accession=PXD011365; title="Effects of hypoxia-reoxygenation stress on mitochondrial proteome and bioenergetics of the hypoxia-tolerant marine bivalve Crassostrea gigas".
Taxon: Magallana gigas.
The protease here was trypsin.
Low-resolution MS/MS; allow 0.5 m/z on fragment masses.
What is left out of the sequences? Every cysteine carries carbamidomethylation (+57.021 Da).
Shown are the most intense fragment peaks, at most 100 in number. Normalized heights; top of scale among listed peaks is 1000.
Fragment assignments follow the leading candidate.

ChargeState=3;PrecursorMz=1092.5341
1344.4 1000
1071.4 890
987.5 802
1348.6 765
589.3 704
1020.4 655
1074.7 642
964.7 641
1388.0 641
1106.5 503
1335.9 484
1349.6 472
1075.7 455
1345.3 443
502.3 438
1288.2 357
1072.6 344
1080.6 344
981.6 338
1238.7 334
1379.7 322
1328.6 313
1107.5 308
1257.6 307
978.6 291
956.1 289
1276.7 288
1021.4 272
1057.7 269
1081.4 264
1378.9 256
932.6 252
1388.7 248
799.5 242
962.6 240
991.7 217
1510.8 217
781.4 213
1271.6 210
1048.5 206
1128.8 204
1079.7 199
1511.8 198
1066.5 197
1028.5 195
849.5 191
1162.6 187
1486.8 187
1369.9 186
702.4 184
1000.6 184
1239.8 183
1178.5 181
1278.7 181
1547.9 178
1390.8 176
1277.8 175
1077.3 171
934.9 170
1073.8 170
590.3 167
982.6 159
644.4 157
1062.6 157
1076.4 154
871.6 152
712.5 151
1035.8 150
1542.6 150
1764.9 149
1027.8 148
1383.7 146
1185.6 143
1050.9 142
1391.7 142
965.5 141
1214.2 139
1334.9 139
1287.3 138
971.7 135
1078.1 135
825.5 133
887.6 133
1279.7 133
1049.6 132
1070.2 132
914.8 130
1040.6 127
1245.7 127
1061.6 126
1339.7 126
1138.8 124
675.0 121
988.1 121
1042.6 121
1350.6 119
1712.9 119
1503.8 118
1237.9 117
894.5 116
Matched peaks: 502.3 = y4 | 589.3 = y5 +S | 702.4 = y6 +I | 849.5 = y7 +F | 1020.4 = y9 +GN | 1162.6 = y11 +AA | 1276.7 = y12 +N | 1390.8 = y13 +N | 1503.8 = y14 +I | 964.7 = y18^2 | 1178.5 = b10 | 1348.6 = b12 +GL | 675.0 = b12^2 | 1000.6 = b18^2 | 1057.7 = b19^2 +N | 1128.8 = b21^2 +AA | 1214.2 = b23^2 +GN | 1344.4 = b25^2 +FI | 1388.0 = b26^2 +S | 1486.8 = b28^2 or y14-17 | 590.3 = y5 isotope | 1021.4 = y9 isotope | 1277.8 = y12 isotope | 1349.6 = b12 isotope | 1391.7 = y13 isotope
Matches:
1) AAADRCEQEFGLPDIVINNAAGNFISPTER (prob. 90%)
Monoisotopic mass: 3274.5677 Da | Share of listed intensity explained: 33% | Cleavages seen: 11 of 29 | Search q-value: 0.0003 | Neutral mass: 3274.580 Da | Stretches of unproven order: A1-F10, G11-L12, P13-V16, G22-N23, P27-R30